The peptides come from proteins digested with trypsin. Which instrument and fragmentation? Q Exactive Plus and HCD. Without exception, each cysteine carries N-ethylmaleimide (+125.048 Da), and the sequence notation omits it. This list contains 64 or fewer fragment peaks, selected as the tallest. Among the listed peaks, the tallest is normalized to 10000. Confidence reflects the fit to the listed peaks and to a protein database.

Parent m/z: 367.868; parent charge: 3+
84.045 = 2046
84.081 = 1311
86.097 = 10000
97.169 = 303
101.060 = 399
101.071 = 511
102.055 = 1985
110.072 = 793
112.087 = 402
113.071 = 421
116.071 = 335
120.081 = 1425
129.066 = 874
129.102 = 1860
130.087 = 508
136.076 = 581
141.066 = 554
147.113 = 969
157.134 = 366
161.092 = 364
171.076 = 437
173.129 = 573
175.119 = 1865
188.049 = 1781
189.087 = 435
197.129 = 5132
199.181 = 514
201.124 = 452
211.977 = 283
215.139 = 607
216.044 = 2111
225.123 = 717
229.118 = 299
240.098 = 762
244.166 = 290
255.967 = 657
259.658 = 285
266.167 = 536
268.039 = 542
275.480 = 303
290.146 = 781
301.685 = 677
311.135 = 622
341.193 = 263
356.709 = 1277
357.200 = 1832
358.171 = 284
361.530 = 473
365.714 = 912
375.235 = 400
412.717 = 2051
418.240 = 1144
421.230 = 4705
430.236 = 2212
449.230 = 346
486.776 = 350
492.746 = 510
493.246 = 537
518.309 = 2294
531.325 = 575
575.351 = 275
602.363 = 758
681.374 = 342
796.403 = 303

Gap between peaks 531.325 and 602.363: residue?
Difference 71.038, in line with alanine (A) (residue mass 71.037).

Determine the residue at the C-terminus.
Arginine (R)

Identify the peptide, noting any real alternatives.
ELEQALKDR
Confidence: 99%

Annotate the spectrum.
84.045 is imm E-H2O, 84.081 is imm K-NH3, 86.097 is imm L/I, 101.071 is imm Q, 102.055 is a1, 112.087 is imm R-NH3, 175.119 is y1, 215.139 is a2, 225.123 is b2-H2O, 266.167 is y4(2+), 290.146 is y2, 301.685 is y5(2+), 356.709 is y6-H2O(2+), 357.200 is y6-NH3(2+), 365.714 is y6(2+), 418.240 is y3, 421.230 is y7-H2O(2+), 430.236 is y7(2+), 486.776 is y8(2+), 531.325 is y4, 602.363 is y5

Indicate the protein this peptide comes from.
LD09503p (CG4877, Q95RV6), residues 269 to 277; the same sequence is also encoded elsewhere (other genes: 1).